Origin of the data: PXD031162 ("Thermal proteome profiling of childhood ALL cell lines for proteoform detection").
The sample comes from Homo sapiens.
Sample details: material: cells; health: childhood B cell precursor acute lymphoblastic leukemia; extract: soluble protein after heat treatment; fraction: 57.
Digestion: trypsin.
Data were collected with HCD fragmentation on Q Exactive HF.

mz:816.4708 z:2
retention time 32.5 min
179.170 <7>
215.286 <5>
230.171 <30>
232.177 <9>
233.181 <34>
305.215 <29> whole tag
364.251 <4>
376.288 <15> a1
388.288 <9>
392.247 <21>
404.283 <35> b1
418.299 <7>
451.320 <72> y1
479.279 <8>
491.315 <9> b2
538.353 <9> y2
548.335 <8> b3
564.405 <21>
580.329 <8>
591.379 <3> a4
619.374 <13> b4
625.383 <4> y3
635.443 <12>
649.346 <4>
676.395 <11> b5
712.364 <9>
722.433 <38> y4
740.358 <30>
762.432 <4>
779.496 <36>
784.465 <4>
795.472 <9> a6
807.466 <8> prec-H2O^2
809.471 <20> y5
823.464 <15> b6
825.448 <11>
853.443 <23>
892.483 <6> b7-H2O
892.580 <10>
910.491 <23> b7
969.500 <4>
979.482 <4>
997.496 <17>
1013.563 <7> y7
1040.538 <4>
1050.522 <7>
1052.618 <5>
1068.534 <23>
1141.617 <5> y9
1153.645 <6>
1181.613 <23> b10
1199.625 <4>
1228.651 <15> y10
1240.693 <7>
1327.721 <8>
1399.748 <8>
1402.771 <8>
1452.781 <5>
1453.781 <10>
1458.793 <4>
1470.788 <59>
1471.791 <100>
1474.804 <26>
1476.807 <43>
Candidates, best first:
1. (+304.21)-VSGAGFSPSSK(+304.21) (confidence 99%)
Molecular formula: C60[13C]14H120N14[15N]4O22
Calculated monoisotopic mass: 1630.9176 Da
Backbone bonds with an ion: 10 of 10
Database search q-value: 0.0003
Protein: 182 kDa tankyrase-1-binding protein (TNKS1BP1, Q9C0C2)
Organism: Homo sapiens
Order not shown by the fragments: none